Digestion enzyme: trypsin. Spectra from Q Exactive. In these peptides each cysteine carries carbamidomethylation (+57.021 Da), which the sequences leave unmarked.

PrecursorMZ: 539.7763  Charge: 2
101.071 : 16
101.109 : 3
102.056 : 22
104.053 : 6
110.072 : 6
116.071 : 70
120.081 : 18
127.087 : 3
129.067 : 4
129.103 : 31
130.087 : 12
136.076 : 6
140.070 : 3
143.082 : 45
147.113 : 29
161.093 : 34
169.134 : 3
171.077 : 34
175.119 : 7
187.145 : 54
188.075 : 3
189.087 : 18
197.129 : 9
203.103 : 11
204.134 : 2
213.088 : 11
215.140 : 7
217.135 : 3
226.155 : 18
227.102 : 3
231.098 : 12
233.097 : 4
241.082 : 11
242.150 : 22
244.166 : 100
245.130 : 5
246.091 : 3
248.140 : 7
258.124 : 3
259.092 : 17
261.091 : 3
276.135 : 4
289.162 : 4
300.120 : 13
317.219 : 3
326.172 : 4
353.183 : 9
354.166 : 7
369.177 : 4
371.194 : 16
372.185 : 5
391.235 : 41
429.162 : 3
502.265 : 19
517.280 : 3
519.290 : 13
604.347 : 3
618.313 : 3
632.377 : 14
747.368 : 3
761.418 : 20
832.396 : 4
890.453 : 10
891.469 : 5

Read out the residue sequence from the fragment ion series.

Precursor record: m/z 539.7763 | charge 2+ | neutral mass 1077.538 Da.

The y series goes from the C-terminus, and its starting value is water plus a proton (19.018):
y1 147.113: +128.095 = K
y2 244.166: +97.053 = P
y3 391.235: +147.069 = F
y4 519.290: +128.055 = Q
y5 632.377: +113.087 = L/I
y6 761.418: +129.041 = E
What remains between the final y ion and the whole peptide (MH+)? 317.13 = a gap that could be M + W

That gives <317.13>ELQFPK; these steps do not settle the rest. L stands for leucine or isoleucine, which have the same mass.

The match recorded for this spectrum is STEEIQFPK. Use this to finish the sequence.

317.13 Da is STE, whose residues add up to 317.122.
Its calculated mass is 1077.534 Da, and the precursor gives 1077.538.

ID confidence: very strong
Peak annotations: y1 = 147.113, y2 = 244.166, y3 = 391.235, y4 = 519.290, y5 = 632.377, y6 = 761.418, b2 = 189.087, y1-H2O = 129.103, y1-NH3 = 130.087, y2-H2O = 226.155, y4-NH3 = 502.265, b2-H2O = 171.077, b3-H2O = 300.120, b4-H2O = 429.162, a2 = 161.093, TE-CO internal = 203.103, TE-H2O internal = 213.088, FP-CO internal = 217.135, TE internal = 231.098, EE-H2O internal = 241.082, IQ internal = 242.150, FP internal = 245.130, QF-CO internal = 248.140, EE internal = 259.092, QF internal = 276.135, EIQ-H2O internal = 353.183, EIQ internal = 371.194, Imm-Q = 101.071, Imm-K = 101.109, Imm-E = 102.056, Imm-F = 120.081